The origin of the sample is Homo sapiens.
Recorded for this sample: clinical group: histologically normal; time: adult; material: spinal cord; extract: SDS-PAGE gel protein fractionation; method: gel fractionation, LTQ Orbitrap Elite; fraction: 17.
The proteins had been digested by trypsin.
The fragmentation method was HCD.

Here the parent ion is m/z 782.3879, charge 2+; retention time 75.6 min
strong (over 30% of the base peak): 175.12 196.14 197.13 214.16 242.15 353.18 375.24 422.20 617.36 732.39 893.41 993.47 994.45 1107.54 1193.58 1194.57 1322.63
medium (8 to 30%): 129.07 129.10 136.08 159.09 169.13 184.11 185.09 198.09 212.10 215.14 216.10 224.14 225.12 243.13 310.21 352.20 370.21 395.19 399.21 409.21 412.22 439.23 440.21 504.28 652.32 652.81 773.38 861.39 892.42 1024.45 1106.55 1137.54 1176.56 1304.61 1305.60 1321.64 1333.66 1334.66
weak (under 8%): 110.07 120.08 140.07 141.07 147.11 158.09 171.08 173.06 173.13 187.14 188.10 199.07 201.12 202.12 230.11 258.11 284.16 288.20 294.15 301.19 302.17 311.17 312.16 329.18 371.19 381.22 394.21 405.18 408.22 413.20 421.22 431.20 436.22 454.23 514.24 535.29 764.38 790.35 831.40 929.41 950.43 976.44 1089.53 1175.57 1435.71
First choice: QLQSLTC[Carbamidomethyl]DLESLR as its M+1 isotope
Certainty: 0.70
Other candidates: QLQ[Deamidated]SLTC[Carbamidomethyl]DLESLR (0.15)
Either deamidation, or the instrument picked a heavier isotope.
From protein: Glial fibrillary acidic protein (GFAP, P14136)
Position in protein: 288-300
Species: Homo sapiens
Neutral mass: 1562.761 Da (M+1 peak)
Peak labels for the first candidate: 175.12: y1, 288.20: y2, 375.24: y3, 504.28: y4, 617.36: y5, 732.39: y6, 892.42: y7, 993.47: y8, 1106.55: y9, 1193.58: y10, 1321.64: y11, 242.15: b2, 370.21: b3, 831.40: b7, 158.09: y1-17, 976.44: y8-17, 1089.53: y9-17, 1175.57: y10-18, 1176.56: y10-17, 1304.61: y11-17, 652.32: y11-18(2+), 652.81: y11-17(2+), 224.14: b2-18, 225.12: b2-17, 352.20: b3-18, 353.18: b3-17, 439.23: b4-18, 440.21: b4-17, 929.41: b8-17, 214.16: a2, 773.38: prec-17(2+), 173.13: internal SL-28, 187.14: internal LT-28, 188.10: internal QS-28, 197.13: internal LT-18, 198.09: internal QS-18, 201.12: internal SL, 215.14: internal LT, 216.10: internal QS, 243.13: internal LE, 284.16: internal SLT-18, 302.17: internal SLT, 311.17: internal LQS-18, 329.18: internal LQS